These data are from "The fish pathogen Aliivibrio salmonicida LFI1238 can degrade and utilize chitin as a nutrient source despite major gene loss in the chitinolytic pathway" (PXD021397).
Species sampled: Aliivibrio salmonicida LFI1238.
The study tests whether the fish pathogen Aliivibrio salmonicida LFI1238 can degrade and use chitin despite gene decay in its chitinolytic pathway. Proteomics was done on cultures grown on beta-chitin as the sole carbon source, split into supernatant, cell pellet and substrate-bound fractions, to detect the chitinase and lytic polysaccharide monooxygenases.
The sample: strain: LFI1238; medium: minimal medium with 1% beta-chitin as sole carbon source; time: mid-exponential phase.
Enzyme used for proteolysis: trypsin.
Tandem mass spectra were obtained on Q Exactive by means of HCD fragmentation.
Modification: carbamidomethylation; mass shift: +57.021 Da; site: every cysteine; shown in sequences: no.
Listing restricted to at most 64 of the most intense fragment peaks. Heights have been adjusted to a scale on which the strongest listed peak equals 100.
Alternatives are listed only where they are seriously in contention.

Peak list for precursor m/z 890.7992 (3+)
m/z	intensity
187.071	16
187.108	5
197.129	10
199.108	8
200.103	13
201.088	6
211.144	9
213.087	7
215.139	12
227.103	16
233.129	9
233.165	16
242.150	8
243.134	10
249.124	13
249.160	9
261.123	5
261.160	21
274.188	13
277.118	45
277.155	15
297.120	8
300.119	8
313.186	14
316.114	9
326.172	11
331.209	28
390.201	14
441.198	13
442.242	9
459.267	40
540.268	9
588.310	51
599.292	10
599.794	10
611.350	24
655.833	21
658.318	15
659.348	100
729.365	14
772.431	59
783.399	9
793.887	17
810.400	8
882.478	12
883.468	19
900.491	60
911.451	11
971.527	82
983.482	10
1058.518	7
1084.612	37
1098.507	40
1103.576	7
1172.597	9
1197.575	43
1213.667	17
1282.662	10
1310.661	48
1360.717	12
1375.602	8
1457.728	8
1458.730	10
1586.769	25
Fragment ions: 659.348 -> y6, 971.527 -> y9, 900.491 -> y8, 772.431 -> y7, 588.310 -> y5, 1310.661 -> b12, 277.118 -> internal FE, 1197.575 -> b11, 459.267 -> y4, 1098.507 -> b10, 1084.612 -> y10, 331.209 -> y3, 1586.769 -> b14, 261.160 -> internal LF, 655.833 -> b12(2+), 883.468 -> y8-NH3, 793.887 -> b14(2+), 187.071 -> b2, 233.165 -> internal LF-CO, 658.318 -> b6, 729.365 -> b13(2+), 313.186 -> internal IAQ, 390.201 -> internal LFE, 441.198 -> internal PLDD, 274.188 -> y2, 249.124 -> internal FE-CO, 200.103 -> internal AQ, 1360.717 -> y12, 882.478 -> y8-H2O, 215.139 -> internal EI-CO, 326.172 -> internal PLD, 1458.730 -> b13 13C, 1282.662 -> a12, 243.134 -> internal EI, 599.794 -> b11(2+) 13C, 599.292 -> b11(2+), 983.482 -> b9, 316.114 -> b3, 442.242 -> y4-NH3, 540.268 -> internal PLDDV, 211.144 -> internal PL, 1457.728 -> b13, 242.150 -> internal QL, 201.088 -> internal AE, 187.108 -> internal VS
Interpretation: GEEVSRPLDDVLFEIAQLAEQGVR 99%
Modified residues: none
Monoisotopic mass: 2669.3661 Da
Intensity explained: 84%
Backbone bonds with an ion: 17 of 23
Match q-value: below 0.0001
Order taken from the database: G1-E2, V4-R6, P7-D9, V23-R24